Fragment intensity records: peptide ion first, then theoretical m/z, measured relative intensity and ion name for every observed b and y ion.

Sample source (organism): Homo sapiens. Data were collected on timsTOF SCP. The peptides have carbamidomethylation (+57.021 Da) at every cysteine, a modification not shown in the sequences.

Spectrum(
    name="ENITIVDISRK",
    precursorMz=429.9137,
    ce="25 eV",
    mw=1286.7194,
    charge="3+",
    peaks=[(244.093, 67, "b2"), (359.216, 77, "y6 2+"), (390.246, 14, "y3"), (415.758, 59, "y7 2+"), (466.282, 74, "y8 2+"), (503.330, 31, "y4"), (571.309, 100, "b5"), (618.357, 52, "y5"), (717.425, 33, "y6"), (830.509, 51, "y7")]
)

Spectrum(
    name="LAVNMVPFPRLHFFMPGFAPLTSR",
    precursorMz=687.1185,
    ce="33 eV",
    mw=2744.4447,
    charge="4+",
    peaks=[(398.240, 55, "b4"), (473.261, 95, "y9 2+"), (476.283, 31, "y4"), (529.280, 43, "b5"), (573.336, 100, "y5"), (628.349, 34, "b6"), (791.441, 71, "y7"), (848.462, 44, "y8"), (900.976, 56, "b15 2+"), (945.515, 69, "y9"), (978.013, 16, "b17 2+"), (1051.547, 90, "b18 2+"), (1059.559, 38, "y18 2+")]
)

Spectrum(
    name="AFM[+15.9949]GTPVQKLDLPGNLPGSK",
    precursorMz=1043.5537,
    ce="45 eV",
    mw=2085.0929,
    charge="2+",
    peaks=[(388.219, 100, "y4"), (501.303, 56, "y5"), (524.217, 56, "b5"), (615.346, 45, "y6"), (621.270, 45, "b6"), (720.339, 81, "b7"), (769.420, 71, "y8"), (848.397, 75, "b8"), (882.504, 57, "y9"), (1317.687, 75, "b12")]
)

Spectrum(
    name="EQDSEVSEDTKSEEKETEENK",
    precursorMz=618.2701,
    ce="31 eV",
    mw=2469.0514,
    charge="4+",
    peaks=[(261.156, 63, "y2"), (439.217, 97, "y7 2+"), (460.167, 41, "b4"), (503.738, 65, "y8 2+"), (519.241, 41, "y4"), (589.210, 60, "b5"), (611.775, 33, "y10 2+"), (620.289, 72, "y5"), (726.347, 50, "y12 2+"), (749.331, 6, "y6"), (783.860, 91, "y13 2+"), (848.381, 56, "y14 2+"), (877.426, 29, "y7"), (891.897, 100, "y15 2+"), (941.432, 47, "y16 2+"), (1005.953, 85, "y17 2+"), (1006.469, 45, "y8")]
)

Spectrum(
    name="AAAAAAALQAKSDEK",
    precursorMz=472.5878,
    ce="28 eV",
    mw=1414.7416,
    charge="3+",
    peaks=[(276.155, 44, "y2"), (285.156, 81, "b4"), (356.193, 81, "b5"), (391.182, 42, "y3"), (459.748, 69, "y8 2+"), (478.214, 89, "y4"), (495.267, 100, "y9 2+"), (530.785, 65, "y10 2+"), (566.304, 59, "y11 2+"), (601.822, 56, "y12 2+"), (606.309, 79, "y5"), (637.341, 94, "y13 2+"), (677.346, 84, "y6"), (805.405, 54, "y7"), (810.447, 64, "b10"), (918.489, 54, "y8"), (989.526, 50, "y9"), (1060.563, 72, "y10")]
)